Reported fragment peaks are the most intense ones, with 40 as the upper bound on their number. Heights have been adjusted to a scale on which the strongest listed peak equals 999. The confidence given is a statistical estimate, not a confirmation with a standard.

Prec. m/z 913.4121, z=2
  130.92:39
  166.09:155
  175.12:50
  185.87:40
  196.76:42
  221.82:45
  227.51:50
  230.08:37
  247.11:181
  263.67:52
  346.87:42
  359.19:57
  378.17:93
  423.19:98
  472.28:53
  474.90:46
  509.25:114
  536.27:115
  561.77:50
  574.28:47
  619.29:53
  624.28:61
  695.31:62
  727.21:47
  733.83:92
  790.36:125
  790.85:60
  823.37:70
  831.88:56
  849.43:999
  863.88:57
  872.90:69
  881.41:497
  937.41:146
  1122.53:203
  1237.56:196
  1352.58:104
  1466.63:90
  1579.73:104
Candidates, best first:
1. VM[+15.9949]LNDN[+0.9840]GKNQADNYGR (confident)
Modifications: oxidation on M2 and deamidation on N6
Molecular formula: C73H116N24O29S
Precursor error: +2.0 ppm
Protein match: Mitochondrial inner membrane m-AAA protease component YTA12 (YTA12, P40341)
Location: 234-249
Taxon: Saccharomyces cerevisiae
Measured neutral mass: 1824.810 Da
Residues whose order the peaks leave open: G7-K8, N13-G15
Fragment matches: 175.12 = y1; 247.11 = b2; 509.25 = y4; 561.77 = y10++; 619.29 = y11++; 624.28 = y5; 695.31 = y6; 790.36 = y14++; 823.37 = y7; 831.88 = y15-CH4SO++; 863.88 = y15++; 881.41 = prec-CH4SO++; 937.41 = y8; 1122.53 = y10; 1237.56 = y11; 1352.58 = y12; 1466.63 = y13; 1579.73 = y14

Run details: Derived from Saccharomyces cerevisiae. The sample: material: mitochondria. The enzyme used for digestion was trypsin. Source instrument: Orbitrap Exploris 480.